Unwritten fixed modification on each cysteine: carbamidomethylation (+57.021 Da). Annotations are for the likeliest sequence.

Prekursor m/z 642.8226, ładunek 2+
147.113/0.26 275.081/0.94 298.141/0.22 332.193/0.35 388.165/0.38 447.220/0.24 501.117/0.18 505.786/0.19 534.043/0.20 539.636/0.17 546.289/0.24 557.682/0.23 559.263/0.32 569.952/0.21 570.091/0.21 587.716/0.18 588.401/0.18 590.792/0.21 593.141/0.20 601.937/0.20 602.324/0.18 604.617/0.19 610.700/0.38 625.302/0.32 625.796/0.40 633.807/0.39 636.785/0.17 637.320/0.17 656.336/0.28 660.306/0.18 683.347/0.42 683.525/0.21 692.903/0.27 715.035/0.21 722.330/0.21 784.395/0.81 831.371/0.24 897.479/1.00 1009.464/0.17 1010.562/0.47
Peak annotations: 147.113 is y1+ | 275.081 is b2+ | 332.193 is y3+ | 388.165 is b3+ | 447.220 is y4+ | 505.786 is y9++ | 546.289 is y5+ | 683.347 is y6+ | 722.330 is b6-NH3+ | 784.395 is y7+ | 897.479 is y8+ | 1010.562 is y9+
Sequences that fit:
#1 NCLLTHVDGQK (confident, 99%)
Modified residues: only the fixed ones
Calculated mass: 1283.6292 Da
Intensity explained: 46%
Bonds covered: 8 of 10
Source protein: Serine protease (TGME49_290840, S8F082)
Species: Toxoplasma gondii
Measured neutral mass: 1283.631 Da
Stretches of unproven order: N1-C2, G9-Q10

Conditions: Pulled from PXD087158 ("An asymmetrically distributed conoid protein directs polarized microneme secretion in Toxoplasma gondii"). The sample was obtained from Toxoplasma gondii ME49. Recorded for this sample: extract: streptavidin enrichment of biotinylated proteins, in-gel tryptic digest. The protease here was trypsin.